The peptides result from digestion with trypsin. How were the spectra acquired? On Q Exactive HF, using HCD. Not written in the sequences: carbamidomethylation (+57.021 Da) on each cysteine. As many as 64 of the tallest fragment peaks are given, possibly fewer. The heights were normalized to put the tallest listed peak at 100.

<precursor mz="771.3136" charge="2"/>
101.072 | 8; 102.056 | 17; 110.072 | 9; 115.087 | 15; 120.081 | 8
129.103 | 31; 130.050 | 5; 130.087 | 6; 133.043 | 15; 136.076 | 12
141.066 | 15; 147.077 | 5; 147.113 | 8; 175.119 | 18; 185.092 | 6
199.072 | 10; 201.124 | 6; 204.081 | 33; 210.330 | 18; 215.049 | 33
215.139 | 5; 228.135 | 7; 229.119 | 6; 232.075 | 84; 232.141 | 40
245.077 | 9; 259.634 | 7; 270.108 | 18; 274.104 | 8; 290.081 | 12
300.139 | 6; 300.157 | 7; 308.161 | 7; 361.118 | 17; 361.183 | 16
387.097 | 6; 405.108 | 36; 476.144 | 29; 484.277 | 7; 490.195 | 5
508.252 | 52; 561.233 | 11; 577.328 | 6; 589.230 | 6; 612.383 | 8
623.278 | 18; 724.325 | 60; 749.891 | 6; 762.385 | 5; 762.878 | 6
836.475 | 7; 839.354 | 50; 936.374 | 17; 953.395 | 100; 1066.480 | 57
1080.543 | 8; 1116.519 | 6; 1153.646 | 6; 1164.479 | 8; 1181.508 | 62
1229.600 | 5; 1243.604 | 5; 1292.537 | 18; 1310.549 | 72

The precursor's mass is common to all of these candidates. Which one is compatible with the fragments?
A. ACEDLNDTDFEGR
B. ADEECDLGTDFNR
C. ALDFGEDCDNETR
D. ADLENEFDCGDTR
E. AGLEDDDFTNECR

Answer: A
b and y ion matches: 15 for A, 1 for B, 2 for C, 2 for D and 1 for E.

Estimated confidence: firm
Ion assignments:
175.119  y1
232.141  y2
361.183  y3
508.252  y4
623.278  y5
724.325  y6
839.354  y7
953.395  y8
1066.480  y9
1181.508  y10
1310.549  y11
232.075  b2
361.118  b3
476.144  b4
589.230  b5
936.374  y8-NH3
1164.479  y10-NH3
1292.537  y11-H2O
204.081  a2
561.233  a5
201.124  int DL-CO
228.135  int LN
229.119  int DL
245.077  int ED
290.081  int CE
387.097  int CED-H2O
405.108  int CED
102.056  imm. E
120.081  imm. F
133.043  imm. C(cam)